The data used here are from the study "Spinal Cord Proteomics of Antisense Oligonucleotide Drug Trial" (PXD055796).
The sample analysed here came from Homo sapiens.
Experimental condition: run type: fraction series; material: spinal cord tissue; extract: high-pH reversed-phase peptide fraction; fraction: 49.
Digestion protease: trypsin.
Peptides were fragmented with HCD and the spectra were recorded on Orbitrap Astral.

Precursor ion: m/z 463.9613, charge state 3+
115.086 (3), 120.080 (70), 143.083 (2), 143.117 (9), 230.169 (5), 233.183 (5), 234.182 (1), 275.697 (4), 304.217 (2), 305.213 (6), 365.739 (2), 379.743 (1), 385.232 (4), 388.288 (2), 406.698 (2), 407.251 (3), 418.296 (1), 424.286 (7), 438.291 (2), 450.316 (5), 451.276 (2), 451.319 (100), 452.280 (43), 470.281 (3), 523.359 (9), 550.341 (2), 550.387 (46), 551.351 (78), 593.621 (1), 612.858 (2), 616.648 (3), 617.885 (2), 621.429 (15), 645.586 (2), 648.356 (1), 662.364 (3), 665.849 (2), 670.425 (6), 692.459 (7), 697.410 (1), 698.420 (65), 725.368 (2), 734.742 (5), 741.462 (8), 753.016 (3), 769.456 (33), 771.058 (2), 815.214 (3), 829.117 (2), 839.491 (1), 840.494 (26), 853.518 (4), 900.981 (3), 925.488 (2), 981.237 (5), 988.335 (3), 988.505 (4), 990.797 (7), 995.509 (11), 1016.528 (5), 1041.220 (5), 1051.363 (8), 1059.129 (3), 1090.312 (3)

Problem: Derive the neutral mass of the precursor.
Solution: From (m/z − 1.00728) × 3 we get 1388.862 Da.

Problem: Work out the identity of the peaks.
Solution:
451.319: y1
550.387: y2
275.697: y2²⁺
621.429: y3
692.459: y4
452.280: b1
551.351: b2
698.420: b3
769.456: b4
840.494: b5
424.286: a1
523.359: a2
670.425: a3
741.462: a4
115.086: int AA-CO
143.083: int AA
120.080: imm(F)
305.213: cleaved tag

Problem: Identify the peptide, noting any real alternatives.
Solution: [TMTpro]-FVFAAVK[TMTpro]
Chance of being right: 99%

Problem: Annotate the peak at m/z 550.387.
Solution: The peak at m/z 550.387 belongs to y2, i.e. the last 2 residues (VK), charge 1+.